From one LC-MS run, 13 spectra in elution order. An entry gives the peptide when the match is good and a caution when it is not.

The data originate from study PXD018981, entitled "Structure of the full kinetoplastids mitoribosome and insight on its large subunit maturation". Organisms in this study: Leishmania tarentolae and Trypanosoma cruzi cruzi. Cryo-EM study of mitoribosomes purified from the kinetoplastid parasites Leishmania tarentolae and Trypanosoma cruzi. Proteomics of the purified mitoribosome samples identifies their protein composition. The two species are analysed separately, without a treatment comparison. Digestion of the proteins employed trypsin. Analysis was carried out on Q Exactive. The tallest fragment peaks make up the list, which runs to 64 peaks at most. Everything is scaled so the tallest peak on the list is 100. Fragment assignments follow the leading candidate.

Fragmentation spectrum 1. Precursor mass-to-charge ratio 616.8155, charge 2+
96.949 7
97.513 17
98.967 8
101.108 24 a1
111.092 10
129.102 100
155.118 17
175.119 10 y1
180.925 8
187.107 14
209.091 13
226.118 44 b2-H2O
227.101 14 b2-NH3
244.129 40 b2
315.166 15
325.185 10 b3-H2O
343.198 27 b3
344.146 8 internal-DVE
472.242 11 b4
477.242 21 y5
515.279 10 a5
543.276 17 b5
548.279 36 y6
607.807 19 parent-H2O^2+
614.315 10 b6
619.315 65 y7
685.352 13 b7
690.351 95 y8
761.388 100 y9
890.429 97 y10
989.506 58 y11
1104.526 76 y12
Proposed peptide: KDVEAAAASGSAR (99%)
Modifications: none

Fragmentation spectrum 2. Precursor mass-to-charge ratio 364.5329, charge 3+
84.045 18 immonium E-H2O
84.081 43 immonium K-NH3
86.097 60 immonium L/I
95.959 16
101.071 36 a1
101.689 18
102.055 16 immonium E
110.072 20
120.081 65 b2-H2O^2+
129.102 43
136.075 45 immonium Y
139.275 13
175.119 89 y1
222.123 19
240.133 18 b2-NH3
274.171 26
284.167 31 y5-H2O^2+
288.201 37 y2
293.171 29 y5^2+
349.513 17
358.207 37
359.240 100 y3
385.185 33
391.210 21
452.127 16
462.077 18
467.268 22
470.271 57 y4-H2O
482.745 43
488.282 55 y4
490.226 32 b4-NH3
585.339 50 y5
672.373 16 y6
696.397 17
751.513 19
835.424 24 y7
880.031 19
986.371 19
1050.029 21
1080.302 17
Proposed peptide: QKYSPEALR (99%)
Modifications: none

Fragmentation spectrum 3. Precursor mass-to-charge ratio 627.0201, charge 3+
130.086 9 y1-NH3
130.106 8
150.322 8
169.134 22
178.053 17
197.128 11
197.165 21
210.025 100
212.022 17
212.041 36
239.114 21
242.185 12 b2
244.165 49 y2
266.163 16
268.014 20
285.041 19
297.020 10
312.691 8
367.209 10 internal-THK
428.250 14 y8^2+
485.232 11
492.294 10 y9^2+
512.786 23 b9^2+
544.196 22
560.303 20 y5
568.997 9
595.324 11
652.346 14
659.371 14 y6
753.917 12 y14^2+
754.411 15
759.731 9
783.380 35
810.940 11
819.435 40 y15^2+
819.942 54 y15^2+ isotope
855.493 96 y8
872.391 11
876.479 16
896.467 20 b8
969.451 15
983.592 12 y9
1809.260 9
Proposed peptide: KIMGLDTHKPVVSQTPK (90%)
Modifications: none
Organism: Trypanosoma cruzi

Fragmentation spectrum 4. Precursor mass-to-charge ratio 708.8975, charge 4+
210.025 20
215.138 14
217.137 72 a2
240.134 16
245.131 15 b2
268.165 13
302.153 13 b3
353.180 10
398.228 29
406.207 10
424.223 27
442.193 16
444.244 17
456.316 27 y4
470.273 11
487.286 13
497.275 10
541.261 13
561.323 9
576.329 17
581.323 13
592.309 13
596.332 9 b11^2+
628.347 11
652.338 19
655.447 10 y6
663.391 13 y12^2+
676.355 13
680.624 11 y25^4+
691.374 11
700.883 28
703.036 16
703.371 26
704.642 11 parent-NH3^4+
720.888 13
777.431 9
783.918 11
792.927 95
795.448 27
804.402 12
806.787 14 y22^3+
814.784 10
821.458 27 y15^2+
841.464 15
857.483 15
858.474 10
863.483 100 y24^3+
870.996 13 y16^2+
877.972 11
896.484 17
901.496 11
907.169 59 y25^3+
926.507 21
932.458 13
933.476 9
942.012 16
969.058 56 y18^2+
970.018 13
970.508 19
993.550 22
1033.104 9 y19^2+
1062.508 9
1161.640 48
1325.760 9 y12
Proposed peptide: IMGLDTHKPVVSQTPKKDSDAKPLVK (90%)
Modifications: none
Organism: Trypanosoma cruzi

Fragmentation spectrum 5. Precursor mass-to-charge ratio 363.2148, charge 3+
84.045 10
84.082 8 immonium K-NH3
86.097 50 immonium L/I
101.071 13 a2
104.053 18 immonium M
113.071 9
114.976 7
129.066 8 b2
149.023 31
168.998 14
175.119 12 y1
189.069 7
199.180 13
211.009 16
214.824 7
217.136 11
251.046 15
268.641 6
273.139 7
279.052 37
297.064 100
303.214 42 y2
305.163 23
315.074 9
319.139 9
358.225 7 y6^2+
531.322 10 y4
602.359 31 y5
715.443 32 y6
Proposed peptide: AGMIIAIDKR (99%)
Modifications: none

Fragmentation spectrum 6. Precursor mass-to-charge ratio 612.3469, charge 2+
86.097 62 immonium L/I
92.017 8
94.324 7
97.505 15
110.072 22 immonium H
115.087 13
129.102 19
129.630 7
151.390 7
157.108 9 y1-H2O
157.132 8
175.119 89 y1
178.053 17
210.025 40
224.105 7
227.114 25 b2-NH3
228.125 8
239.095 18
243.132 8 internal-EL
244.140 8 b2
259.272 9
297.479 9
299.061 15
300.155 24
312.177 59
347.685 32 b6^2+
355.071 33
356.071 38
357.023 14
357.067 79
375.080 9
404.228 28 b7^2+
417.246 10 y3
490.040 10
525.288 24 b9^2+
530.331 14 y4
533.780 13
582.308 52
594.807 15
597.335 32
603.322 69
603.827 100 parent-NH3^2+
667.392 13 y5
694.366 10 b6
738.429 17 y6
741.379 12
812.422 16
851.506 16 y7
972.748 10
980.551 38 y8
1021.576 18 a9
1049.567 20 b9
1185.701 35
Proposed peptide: SRELAHLLER (99%)
Modifications: none

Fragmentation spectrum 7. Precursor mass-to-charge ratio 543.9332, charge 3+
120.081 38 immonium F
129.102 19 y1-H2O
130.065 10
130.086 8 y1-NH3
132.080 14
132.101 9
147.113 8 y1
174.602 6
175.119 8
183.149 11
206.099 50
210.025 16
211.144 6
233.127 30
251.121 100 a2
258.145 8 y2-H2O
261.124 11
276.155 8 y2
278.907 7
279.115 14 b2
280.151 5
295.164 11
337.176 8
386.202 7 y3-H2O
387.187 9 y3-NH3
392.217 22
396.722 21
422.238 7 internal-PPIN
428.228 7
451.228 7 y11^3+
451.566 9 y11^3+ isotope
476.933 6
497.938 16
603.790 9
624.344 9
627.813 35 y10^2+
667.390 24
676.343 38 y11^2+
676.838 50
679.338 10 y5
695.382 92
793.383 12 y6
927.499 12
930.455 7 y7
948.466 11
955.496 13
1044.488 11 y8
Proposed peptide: MFPPINHNFQQEK (99%)
Modifications: none

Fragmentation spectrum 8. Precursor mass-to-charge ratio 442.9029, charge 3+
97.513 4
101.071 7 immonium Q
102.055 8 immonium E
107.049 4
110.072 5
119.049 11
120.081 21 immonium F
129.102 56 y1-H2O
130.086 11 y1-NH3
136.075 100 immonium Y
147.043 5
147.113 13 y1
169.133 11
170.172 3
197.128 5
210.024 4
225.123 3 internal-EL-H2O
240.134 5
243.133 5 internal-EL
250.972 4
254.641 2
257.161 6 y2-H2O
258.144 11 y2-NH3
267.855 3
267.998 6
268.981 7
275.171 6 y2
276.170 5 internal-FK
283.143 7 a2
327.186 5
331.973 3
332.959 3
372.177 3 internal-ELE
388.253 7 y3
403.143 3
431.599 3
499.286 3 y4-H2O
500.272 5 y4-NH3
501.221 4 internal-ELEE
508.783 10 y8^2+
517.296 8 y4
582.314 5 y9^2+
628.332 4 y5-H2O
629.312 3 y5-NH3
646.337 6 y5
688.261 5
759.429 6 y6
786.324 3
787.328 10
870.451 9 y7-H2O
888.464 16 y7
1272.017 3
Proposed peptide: YFKELEELQK (99%)
Modifications: none

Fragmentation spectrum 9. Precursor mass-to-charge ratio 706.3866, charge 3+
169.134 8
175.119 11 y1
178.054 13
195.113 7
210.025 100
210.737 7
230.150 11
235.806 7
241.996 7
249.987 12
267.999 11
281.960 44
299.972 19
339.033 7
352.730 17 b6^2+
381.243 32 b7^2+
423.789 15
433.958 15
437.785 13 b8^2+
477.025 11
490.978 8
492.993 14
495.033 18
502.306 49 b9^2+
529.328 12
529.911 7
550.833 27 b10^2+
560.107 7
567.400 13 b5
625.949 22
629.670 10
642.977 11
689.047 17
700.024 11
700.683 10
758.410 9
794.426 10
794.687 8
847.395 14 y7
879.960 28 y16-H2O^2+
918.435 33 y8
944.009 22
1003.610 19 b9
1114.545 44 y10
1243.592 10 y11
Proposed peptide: RIALLHGLEPVANETAQER (99%)
Modifications: none

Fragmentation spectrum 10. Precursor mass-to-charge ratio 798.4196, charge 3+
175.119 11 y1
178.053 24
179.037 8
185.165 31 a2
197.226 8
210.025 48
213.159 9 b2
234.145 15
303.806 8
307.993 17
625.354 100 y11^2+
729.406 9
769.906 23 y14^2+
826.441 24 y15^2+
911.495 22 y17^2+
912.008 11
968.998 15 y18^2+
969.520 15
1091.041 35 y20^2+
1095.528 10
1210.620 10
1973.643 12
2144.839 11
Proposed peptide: VIDEDGLLSSDPGSKYTTALRR (90%)
Modifications: none

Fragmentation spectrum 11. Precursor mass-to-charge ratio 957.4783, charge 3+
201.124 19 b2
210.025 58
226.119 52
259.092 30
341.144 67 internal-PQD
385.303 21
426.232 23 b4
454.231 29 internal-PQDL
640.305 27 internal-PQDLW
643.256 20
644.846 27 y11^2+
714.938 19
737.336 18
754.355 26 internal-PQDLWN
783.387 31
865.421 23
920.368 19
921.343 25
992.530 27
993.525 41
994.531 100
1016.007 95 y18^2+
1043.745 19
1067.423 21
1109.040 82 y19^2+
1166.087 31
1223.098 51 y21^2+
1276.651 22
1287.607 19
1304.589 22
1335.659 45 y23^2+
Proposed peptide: VTPQDLWNPSELSDTTPPSRHSIHR (60%)

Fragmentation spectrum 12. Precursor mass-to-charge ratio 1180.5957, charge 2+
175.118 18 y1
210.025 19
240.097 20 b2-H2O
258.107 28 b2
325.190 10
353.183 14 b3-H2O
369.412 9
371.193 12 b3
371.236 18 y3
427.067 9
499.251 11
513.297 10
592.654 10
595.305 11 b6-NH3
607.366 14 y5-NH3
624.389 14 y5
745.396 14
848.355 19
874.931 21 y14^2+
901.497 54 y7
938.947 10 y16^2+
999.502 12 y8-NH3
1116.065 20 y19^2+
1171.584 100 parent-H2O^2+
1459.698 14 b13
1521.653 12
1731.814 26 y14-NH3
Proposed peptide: EQILGAPITC[Carbamidomethyl]NFDYNPRPVR (90%)
Modifications: carbamidomethylation on C10
Organism: Trypanosoma cruzi

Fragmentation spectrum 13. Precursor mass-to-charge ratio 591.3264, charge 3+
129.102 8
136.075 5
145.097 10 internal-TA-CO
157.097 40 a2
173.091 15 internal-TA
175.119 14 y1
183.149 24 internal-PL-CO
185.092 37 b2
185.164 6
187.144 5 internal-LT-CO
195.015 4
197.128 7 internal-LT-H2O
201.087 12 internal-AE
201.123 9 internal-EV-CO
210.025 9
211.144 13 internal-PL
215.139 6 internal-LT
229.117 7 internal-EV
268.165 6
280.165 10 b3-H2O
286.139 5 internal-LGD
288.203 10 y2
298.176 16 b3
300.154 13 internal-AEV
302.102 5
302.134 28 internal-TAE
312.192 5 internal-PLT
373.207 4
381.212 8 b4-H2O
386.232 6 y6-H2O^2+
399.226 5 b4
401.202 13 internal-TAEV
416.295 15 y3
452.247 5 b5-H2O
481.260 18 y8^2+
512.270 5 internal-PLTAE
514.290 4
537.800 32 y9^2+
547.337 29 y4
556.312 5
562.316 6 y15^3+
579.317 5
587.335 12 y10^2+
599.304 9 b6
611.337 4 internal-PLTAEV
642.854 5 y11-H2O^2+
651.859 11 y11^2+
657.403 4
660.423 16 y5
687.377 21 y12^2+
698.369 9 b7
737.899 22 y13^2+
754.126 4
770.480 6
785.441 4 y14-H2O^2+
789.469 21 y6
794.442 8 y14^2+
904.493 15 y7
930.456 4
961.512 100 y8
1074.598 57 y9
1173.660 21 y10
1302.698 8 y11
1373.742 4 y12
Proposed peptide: SPLTAEVLGDELMKIR (99%)
Modifications: none